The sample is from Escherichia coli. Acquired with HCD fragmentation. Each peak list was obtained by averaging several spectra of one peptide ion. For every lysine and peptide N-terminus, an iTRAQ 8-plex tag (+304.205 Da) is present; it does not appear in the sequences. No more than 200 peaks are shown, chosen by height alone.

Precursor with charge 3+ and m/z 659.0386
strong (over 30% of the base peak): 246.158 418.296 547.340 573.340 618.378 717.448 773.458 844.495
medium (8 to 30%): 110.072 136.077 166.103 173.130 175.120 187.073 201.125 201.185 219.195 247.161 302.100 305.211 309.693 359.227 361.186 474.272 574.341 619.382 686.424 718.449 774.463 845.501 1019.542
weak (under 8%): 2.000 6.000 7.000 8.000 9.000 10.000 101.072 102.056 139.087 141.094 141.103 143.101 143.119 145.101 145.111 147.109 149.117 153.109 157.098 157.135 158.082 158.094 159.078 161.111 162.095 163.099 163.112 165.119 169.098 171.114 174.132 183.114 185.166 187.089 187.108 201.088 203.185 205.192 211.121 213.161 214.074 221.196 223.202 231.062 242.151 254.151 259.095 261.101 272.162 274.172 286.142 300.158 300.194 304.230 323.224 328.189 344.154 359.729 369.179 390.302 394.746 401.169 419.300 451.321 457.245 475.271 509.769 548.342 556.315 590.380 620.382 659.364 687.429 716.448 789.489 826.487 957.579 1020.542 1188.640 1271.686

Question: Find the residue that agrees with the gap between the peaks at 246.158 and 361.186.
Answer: The step is 115.028; aspartate (D) has residue mass 115.027 and matches it.

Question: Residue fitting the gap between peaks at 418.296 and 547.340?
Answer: The distance between the peaks is 129.044, which fits the residue mass of glutamate (E), 129.043.

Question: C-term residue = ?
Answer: Arginine [R].

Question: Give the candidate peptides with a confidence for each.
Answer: IEAVADDLASLVLDAR
Confidence: 99%
Also possible: none in contention

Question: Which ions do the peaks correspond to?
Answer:
- 102.056: Imm-E
- 143.119: internal-AV-28
- 158.094: y1-17
- 159.078: internal-AS
- 171.114: internal-AV
- 173.130: internal-SL-28
- 174.132: internal-SL-28 isotope
- 175.120: y1
- 183.114: internal-SL-18
- 185.166: internal-LV-28
- 187.073: internal-AD
- 201.088: internal-EA
- 201.125: internal-SL
- 213.161: internal-LV
- 231.062: internal-DD
- 242.151: internal-AVA
- 246.158: y2
- 247.161: y2 isotope
- 254.151: internal-LAS-18
- 272.162: internal-LAS
- 286.142: internal-VAD
- 300.158: internal-EAV
- 300.194: internal-SLV
- 302.100: internal-ADD
- 305.211: cleaved tag
- 328.189: internal-VLD
- 344.154: y3-17
- 361.186: y3
- 390.302: a1
- 401.169: internal-VADD
- 418.296: b1
- 419.300: b1 isotope
- 457.245: y4-17
- 474.272: y4
- 475.271: y4 isotope
- 547.340: b2
- 548.342: b2 isotope
- 556.315: y5-17
- 573.340: y5
- 574.341: y5 isotope
- 590.380: a3
- 618.378: b3
- 619.382: b3 isotope
- 620.382: b3 2nd isotope
- 686.424: y6
- 687.429: y6 isotope
- 717.448: b4
- 718.449: b4 isotope
- 773.458: y7
- 774.463: y7 isotope
- 826.487: y8-18
- 844.495: y8
- 845.501: y8 isotope
- 957.579: y9
- 1271.686: b10-18

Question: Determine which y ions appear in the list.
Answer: y1, y2, y3, y4, y5, y6, y7, y8 and y9.

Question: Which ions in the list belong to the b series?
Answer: b1, b2, b3 and b4.

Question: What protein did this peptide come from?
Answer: Protein FdhE (fdhE, P13024), residues 273 to 288.